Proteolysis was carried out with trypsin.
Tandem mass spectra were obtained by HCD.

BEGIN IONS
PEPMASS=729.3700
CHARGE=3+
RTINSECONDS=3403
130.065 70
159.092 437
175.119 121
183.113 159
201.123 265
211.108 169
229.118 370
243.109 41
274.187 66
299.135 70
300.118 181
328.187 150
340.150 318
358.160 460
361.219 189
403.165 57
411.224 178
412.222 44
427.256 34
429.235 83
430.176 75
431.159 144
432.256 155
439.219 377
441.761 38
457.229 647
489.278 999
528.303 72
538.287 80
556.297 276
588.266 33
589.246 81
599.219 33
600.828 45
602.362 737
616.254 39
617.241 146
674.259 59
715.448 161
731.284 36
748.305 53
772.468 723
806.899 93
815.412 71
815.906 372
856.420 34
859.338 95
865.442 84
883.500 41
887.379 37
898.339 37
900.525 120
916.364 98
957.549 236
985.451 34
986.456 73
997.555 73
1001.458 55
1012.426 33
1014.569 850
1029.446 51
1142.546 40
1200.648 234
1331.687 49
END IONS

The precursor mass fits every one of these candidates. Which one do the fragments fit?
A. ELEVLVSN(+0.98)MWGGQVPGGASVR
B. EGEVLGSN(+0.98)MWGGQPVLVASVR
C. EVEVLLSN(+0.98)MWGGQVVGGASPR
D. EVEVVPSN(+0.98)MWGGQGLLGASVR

D

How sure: 0.99
Ion assignments:
y1: 175.119
y2: 274.187
y3: 361.219
y4: 432.256
y5: 489.278
y6: 602.362
y7: 715.448
y8: 772.468
y9: 900.525
y10: 957.549
y11: 1014.569
y12: 1200.648
y12(2+): 600.828
y13: 1331.687
y16(2+): 815.906
y17(2+): 865.442
b2: 229.118
b3: 358.160
b4: 457.229
b5: 556.297
b9: 986.456
y9-NH3: 883.500
y9-H2O(2+): 441.761
y16-H2O(2+): 806.899
b2-H2O: 211.108
b3-H2O: 340.150
b4-H2O: 439.219
b5-H2O: 538.287
a2: 201.123
a4: 429.235
a5: 528.303
int GGQ: 243.109
int PSN(+0.98): 300.118
int VEV: 328.187
int VEVV: 427.256
int PSN(+0.98)M: 431.159
int PSN(+0.98)MW: 617.241
int PSN(+0.98)MWG: 674.259
immonium W: 159.092